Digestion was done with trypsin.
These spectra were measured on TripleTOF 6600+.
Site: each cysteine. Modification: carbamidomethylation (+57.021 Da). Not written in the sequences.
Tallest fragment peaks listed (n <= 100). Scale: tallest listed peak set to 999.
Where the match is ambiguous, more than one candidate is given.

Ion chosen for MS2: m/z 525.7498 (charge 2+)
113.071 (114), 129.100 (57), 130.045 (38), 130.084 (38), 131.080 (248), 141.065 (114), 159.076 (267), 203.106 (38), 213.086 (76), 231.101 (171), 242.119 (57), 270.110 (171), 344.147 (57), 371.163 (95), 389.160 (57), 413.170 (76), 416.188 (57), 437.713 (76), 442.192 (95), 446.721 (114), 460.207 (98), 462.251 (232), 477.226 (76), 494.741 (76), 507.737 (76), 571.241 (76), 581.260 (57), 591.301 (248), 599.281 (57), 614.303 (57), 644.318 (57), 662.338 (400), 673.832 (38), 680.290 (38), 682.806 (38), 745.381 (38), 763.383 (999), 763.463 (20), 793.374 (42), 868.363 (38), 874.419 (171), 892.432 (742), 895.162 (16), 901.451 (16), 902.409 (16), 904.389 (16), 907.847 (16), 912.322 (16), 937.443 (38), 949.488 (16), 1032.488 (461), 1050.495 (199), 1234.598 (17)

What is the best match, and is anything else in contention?
GTETAESVEK
Estimated confidence: firm
Runners-up: n/a

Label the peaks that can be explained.
462.251 is y4; 591.301 is y5 +E; 662.338 is y6 +A; 763.383 is y7 +T; 892.432 is y8 +E; 446.721 is y8++; 159.076 is b2 +GT; 389.160 is b4 +ET; 460.207 is b5 +A; 904.389 is b9; 130.084 is y1-NH3; 644.318 is y6-H2O; 745.381 is y7-H2O; 874.419 is y8-H2O; 437.713 is y8-H2O++; 141.065 is b2-H2O; 270.110 is b3-H2O; 371.163 is b4-H2O; 442.192 is b5-H2O; 571.241 is b6-H2O; 131.080 is a2; 1050.495 is precursor

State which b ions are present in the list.
b2, b4, b5 and b9.

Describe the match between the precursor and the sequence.
Against the calculated m/z of 525.7511, the error is -2.5 ppm.

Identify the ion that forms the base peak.
m/z: 763.383 | Ion: y7 | Description: the last 7 residues (TAESVEK), charge 1+